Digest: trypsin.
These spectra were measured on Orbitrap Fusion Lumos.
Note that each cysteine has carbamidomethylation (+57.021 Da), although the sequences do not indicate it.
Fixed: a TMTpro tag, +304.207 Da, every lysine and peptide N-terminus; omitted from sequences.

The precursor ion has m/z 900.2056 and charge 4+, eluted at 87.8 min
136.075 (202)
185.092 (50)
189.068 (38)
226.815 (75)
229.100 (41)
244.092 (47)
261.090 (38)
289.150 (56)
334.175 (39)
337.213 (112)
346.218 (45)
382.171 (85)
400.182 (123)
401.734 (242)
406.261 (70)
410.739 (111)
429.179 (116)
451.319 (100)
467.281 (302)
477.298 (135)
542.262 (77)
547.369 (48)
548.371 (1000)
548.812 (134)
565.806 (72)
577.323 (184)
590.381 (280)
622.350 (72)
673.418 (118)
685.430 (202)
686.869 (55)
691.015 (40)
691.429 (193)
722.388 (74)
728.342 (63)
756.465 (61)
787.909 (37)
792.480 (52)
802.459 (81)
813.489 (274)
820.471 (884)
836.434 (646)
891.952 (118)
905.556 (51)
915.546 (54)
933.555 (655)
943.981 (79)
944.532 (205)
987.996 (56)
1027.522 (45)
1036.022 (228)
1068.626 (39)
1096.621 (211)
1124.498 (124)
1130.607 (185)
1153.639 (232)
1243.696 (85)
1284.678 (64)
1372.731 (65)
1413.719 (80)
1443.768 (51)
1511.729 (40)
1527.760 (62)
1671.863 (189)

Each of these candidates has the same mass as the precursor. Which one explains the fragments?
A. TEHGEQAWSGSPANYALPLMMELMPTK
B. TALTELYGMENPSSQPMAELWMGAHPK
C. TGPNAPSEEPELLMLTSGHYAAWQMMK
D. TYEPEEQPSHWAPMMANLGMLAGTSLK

B
b and y ions with a match: 5 for A, 31 for B, 3 for C and 2 for D.

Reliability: 0.99
Identified fragments:
* 548.37 = y(2)
* 820.47 = b(5)
* 933.56 = b(6)
* 836.43 = y(12)²⁺
* 590.38 = b(3)
* 813.49 = y(5)
* 1153.64 = b(8)
* 1036.02 = y(16)²⁺
* 1096.62 = b(7)
* 944.53 = y(6)
* 136.08 = imm(Y)
* 685.43 = y(3)
* 691.43 = b(4)
* 1671.86 = y(12)
* 1130.61 = y(7)
* 477.30 = b(2)
* 400.18 = int. PSSQ
* 673.42 = b(4)-H2O
* 891.95 = y(13)-NH3²⁺
* 429.18 = int. PMAE
* 451.32 = y(1)
* 1243.70 = y(8)
* 802.46 = b(5)-H2O
* 1413.72 = b(10)
* 943.98 = y(14)²⁺
* 542.26 = int. PMAEL
* 722.39 = y(10)²⁺
* 565.81 = y(7)²⁺
* 622.35 = y(8)²⁺
* 406.26 = b(1)
* 1372.73 = y(9)
* 1284.68 = b(9)
* 728.34 = int. PMAELW
* 1527.76 = b(11)
* 756.47 = y(4)
* 686.87 = y(9)²⁺
* 915.55 = b(6)-H2O
* 792.48 = a(5)
* 905.56 = a(6)
* 1443.77 = y(10)
* 185.09 = int. PS
* 244.09 = int. EN
* 229.10 = int. PM
* 691.02 = y(16)³⁺
* 1068.63 = a(7)
* 334.18 = int. LYG
* 261.09 = int. ME
* 189.07 = int. GM
* 787.91 = y(11)²⁺